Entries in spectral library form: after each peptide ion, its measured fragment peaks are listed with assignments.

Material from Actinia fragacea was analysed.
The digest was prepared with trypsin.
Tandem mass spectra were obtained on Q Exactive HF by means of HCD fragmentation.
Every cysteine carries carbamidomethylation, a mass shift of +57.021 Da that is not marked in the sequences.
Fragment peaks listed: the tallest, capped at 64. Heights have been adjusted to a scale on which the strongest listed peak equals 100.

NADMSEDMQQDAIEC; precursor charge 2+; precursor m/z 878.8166
101.071 = 9 [Q immonium]
102.055 = 6 [E immonium]
120.080 = 6
129.065 = 7
129.102 = 11
130.086 = 7
133.042 = 16 [C(cam) immonium]
136.075 = 14
147.112 = 8
162.021 = 13
179.047 = 78 [y1]
181.060 = 17
181.096 = 8
186.086 = 22 [b2]
195.087 = 8
199.107 = 13
209.091 = 12
210.809 = 13
215.138 = 6
216.097 = 13
227.101 = 6
235.143 = 9
243.133 = 7
244.074 = 8
244.091 = 11
245.075 = 8
257.123 = 6
276.100 = 9
290.079 = 100 [y2-H2O]
301.112 = 18 [b3]
306.144 = 6
308.089 = 38 [y2]
315.164 = 11
330.180 = 14
355.122 = 7
372.149 = 7 [internal-QQD]
379.231 = 9
389.146 = 23
421.171 = 6 [y3]
432.151 = 9 [b4]
502.195 = 14
503.191 = 7 [internal-DMQQ]
580.278 = 8
599.245 = 30
628.335 = 6
707.406 = 14
709.384 = 19
763.247 = 8 [b7]
766.381 = 50
814.903 = 8
894.289 = 8 [b8]
927.415 = 6
988.490 = 25
1058.457 = 6
1087.547 = 7
1157.529 = 9
1158.523 = 9
1174.587 = 12
1241.553 = 9
1264.587 = 10
1328.580 = 9
1434.698 = 11
1441.657 = 8
1531.753 = 20
Certainty: 90%

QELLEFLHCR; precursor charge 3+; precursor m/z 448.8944
101.071 = 50 [a1]
102.055 = 32 [E immonium]
104.053 = 19
110.071 = 47 [H immonium]
120.080 = 100 [F immonium]
129.065 = 19
129.102 = 53
130.049 = 13
130.064 = 15
136.075 = 94
143.118 = 16
147.075 = 14
147.112 = 23
149.023 = 11
157.133 = 10
159.091 = 11
167.080 = 17
173.128 = 10
175.118 = 33 [y1]
183.148 = 11
197.127 = 46
199.179 = 23
201.122 = 20
211.143 = 15
212.102 = 15
213.085 = 20
215.138 = 59 [internal-EL-CO]
216.096 = 11
229.117 = 20
230.112 = 13 [a2]
233.163 = 10
235.106 = 14
236.607 = 49 [y3++]
239.101 = 17
240.096 = 16 [b2-H2O]
241.081 = 12 [b2-NH3]
242.149 = 16
243.133 = 49 [internal-EL]
249.122 = 11
262.149 = 15
293.148 = 11 [y4++]
303.784 = 29
335.148 = 40 [y2]
341.216 = 15
353.180 = 29 [b3-H2O]
363.022 = 24
366.682 = 23 [y5++]
422.197 = 46 [y6-H2O++]
431.201 = 27 [y6++]
442.888 = 13 [precursor-H2O+++]
466.262 = 25 [b4-H2O]
472.206 = 87 [y3]
487.745 = 41 [y7++]
585.284 = 28 [y4]
585.322 = 30
587.308 = 26
595.304 = 25 [b5-H2O]
667.337 = 11
685.344 = 11
698.404 = 16
715.424 = 14
732.356 = 68 [y5]
742.369 = 18 [b6-H2O]
861.397 = 44 [y6]
Certainty: 99%